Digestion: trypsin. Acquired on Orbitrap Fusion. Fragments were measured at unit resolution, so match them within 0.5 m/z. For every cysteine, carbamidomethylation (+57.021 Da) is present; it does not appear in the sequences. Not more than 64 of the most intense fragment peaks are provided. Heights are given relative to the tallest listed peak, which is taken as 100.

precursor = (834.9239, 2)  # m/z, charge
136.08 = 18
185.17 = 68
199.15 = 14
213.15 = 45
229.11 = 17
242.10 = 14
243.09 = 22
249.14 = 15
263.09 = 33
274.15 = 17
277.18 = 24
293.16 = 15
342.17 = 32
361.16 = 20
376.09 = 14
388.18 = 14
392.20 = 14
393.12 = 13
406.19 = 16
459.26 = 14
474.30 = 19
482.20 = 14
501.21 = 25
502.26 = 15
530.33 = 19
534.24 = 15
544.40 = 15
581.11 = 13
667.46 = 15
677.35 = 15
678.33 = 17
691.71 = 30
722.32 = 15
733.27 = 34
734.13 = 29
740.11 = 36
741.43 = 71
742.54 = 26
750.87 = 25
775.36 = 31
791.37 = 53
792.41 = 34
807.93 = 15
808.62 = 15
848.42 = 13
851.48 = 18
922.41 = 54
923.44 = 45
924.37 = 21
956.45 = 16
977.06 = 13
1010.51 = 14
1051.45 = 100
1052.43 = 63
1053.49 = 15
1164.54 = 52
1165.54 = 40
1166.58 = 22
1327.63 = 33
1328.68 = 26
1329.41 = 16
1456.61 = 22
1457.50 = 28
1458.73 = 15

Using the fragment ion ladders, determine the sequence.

The 2+ precursor at m/z 834.9239 corresponds to a neutral mass of 1667.833 Da.

The y ions, taken from the C-terminus, build up from water plus a proton (19.018):
y2 274.15: +255.13 = a mass that would fit R + V
y4 530.33: +256.18 = a mass that would fit K/Q + K/Q
y5 677.35: +147.02 = F
y6 791.37: +114.02 = N
y7 922.41: +131.04 = M
y8 1051.45: +129.04 = E
y9 1164.54: +113.09 = L/I
y10 1327.63: +163.09 = Y
y11 1456.61: +128.98 = E
Last y ion to whole peptide (MH+): 212.23 = a mass that would fit D + P, or L/I + V

Here is the b series, read from the N-terminus and starting from a proton (1.007):
b2 213.15: +212.14 = a mass that would fit D + P, or L/I + V
b3 342.17: +129.02 = E

Partial sequence: <212.14>EYLEMNF<256.18><255.13>. Leu and Ile weigh the same, so both are written L.

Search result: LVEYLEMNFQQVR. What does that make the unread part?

212.14: LV, 212.152 by calculation
256.18: QQ, 256.117 by calculation
255.13: VR, 255.170 by calculation
The whole peptide comes to 1667.834 Da, against 1667.833 measured.

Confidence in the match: 0.99
Peak identities: 274.15 y2, 530.33 y4, 677.35 y5, 791.37 y6, 922.41 y7, 1051.45 y8, 1164.54 y9, 1327.63 y10, 1456.61 y11, 213.15 b2, 342.17 b3, 185.17 a2, 136.08 immonium Y, 792.41 y6 isotope, 1052.43 y8 isotope, 1165.54 y9 isotope, 1328.68 y10 isotope